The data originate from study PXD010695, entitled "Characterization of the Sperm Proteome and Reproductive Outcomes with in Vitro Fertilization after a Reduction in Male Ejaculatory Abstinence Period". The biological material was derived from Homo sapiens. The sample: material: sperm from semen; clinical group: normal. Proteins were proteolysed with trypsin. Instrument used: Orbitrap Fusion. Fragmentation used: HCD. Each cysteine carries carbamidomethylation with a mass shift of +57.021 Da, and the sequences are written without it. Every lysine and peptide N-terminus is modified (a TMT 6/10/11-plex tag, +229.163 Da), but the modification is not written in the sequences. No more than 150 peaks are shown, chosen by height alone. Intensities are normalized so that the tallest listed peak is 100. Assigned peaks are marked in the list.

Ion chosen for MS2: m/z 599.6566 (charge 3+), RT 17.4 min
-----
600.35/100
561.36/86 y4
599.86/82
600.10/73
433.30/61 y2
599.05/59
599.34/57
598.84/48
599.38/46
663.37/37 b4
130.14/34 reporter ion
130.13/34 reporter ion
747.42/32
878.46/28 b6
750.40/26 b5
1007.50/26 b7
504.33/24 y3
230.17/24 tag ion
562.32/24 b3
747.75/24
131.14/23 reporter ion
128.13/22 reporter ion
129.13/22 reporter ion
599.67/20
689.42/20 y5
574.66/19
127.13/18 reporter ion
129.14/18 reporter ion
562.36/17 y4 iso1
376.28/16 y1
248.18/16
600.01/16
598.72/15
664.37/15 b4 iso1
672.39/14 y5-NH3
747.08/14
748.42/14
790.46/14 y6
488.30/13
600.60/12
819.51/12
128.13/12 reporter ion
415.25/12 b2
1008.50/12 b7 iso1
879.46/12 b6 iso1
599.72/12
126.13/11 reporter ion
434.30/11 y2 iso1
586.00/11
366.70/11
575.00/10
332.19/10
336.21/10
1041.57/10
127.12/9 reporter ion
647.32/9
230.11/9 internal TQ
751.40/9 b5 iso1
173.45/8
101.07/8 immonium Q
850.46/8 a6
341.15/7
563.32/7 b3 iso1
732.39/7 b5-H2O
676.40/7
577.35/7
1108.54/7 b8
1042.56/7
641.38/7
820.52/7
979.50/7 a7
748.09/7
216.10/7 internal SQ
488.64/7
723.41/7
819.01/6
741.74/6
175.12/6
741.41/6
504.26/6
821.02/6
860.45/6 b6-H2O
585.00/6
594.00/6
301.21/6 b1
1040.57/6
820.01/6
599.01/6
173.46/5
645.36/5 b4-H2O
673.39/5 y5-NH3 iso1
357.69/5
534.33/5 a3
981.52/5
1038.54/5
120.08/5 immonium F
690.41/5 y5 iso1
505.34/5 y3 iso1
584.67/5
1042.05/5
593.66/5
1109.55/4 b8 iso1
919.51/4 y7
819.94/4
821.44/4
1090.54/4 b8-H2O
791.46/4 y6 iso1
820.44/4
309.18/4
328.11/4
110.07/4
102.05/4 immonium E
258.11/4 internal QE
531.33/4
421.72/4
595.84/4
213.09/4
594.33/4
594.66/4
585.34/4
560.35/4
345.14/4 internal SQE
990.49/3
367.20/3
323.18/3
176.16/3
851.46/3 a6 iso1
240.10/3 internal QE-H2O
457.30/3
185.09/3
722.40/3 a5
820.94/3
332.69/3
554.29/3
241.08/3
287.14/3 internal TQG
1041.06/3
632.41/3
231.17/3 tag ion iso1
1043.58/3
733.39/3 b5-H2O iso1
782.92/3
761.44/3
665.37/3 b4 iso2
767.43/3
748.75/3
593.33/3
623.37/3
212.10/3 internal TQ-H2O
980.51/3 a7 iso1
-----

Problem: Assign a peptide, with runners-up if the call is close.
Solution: ANFTSQETQGAGK (almost certain, 99%)

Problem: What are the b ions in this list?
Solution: b1, b2, b3, b4, b5, b6, b7 and b8.

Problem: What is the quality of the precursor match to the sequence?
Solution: Error +0.5 ppm vs. calculated m/z 599.6563.